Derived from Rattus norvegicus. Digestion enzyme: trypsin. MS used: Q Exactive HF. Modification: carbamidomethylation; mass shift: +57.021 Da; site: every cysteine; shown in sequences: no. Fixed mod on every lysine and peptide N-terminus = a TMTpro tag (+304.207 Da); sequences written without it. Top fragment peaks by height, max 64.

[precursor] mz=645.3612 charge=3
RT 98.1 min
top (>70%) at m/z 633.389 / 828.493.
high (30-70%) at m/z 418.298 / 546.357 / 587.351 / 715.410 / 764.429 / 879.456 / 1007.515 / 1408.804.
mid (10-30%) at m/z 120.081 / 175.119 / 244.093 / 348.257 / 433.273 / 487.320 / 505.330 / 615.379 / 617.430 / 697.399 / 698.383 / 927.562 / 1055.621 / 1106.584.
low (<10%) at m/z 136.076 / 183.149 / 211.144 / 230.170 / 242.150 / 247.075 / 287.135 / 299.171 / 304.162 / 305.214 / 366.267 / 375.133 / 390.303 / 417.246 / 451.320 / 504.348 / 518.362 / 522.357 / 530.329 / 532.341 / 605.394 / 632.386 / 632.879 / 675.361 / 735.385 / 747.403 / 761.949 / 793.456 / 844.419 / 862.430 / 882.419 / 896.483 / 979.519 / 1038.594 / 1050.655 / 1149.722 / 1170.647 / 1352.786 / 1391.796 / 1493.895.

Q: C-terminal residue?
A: That is arginine (R).

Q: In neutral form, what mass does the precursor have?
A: From (m/z − 1.00728) × 3 we get 1933.062 Da.

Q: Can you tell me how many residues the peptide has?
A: A total of 14 residues.

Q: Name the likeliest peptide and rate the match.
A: LSQMDQVIQGLIER
Match probability: 99%

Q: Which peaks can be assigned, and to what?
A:
y1: 175.12
internal IQ: 242.15
internal DQ: 244.09
internal MD: 247.08
y2-17: 287.14
internal IQG: 299.17
y2: 304.16
intact tag: 305.21
internal QMD: 375.13
a1: 390.30
y3: 417.25
b1: 418.30
b2-18: 487.32
b2: 505.33
y4: 530.33
y5: 587.35
a3: 605.39
b3-18: 615.38
b3: 633.39
y6-18: 697.40
y6-17: 698.38
y6: 715.41
b4-17: 747.40
b4: 764.43
y7: 828.49
b5-17: 862.43
b5: 879.46
y8: 927.56
a6: 979.52
b6: 1007.52
y9-17: 1038.59
y9: 1055.62
b7: 1106.58
y10: 1170.65

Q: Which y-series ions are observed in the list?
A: y1, y2, y3, y4, y5, y6, y7, y8, y9 and y10.